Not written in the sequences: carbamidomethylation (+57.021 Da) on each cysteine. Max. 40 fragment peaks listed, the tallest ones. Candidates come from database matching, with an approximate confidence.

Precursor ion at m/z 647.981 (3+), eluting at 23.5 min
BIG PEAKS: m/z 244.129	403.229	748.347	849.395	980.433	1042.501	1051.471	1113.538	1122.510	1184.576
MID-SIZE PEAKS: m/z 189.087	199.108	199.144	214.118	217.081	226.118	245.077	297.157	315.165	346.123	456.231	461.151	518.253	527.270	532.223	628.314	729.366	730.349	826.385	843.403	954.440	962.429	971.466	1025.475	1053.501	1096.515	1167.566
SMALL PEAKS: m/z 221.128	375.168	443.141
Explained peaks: 456.231 (y4), 527.270 (y5), 628.314 (y6), 729.366 (y7), 843.403 (y8), 1042.501 (y10), 1113.538 (y11), 1184.576 (y12), 199.144 (b2), 971.466 (b10), 826.385 (y8-NH3), 954.440 (y9-NH3), 1025.475 (y10-NH3), 1096.515 (y11-NH3), 214.118 (int AAA), 346.123 (int SEE), 461.151 (int SEED)
Plausible peptides:
1. VVSEEDVAAAQNTTAGSHR	confident, 99%
Mods: none | Elemental formula: C78H128N26O32 | Monoisotopic mass: 1940.9188 Da | Measured neutral mass: 1940.921 Da | Order not shown by the fragments: S3-V7, G16-R19

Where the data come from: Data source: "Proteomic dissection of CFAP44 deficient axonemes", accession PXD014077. This one is from Leishmania mexicana MHOM/GT/2001/U1103. The peptides result from digestion with trypsin. Data were collected with HCD fragmentation on Q Exactive.